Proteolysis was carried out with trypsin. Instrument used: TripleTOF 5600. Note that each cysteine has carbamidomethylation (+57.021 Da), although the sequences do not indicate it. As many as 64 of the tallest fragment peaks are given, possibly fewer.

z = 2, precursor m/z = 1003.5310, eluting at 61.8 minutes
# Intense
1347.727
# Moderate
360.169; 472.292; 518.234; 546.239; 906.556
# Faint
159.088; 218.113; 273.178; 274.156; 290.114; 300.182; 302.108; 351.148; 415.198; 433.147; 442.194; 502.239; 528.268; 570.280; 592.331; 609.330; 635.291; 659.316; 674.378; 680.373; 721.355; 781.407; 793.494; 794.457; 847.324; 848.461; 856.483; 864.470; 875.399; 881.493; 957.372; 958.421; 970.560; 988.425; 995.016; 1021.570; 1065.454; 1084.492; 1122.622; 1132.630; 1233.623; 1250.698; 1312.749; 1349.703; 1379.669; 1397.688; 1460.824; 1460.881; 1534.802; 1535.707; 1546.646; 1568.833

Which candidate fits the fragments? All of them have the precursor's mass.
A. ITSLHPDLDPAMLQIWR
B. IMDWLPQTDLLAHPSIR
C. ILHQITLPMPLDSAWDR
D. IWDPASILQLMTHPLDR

Answer B: IMDWLPQTDLLAHPSIR.

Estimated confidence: 0.99
Ions assigned: y12 1347.727, y4 472.292, b4 546.239, y8 906.556, b5 659.316, y10 1122.622, y12^2 674.378, int(DWL) 415.198, y6 680.373, y11 1250.698, y13 1460.824, b12 1397.688, int(PQTD) 442.194, y5-17 592.331, y9 1021.570, b13 1534.802, precursor-17^2 995.016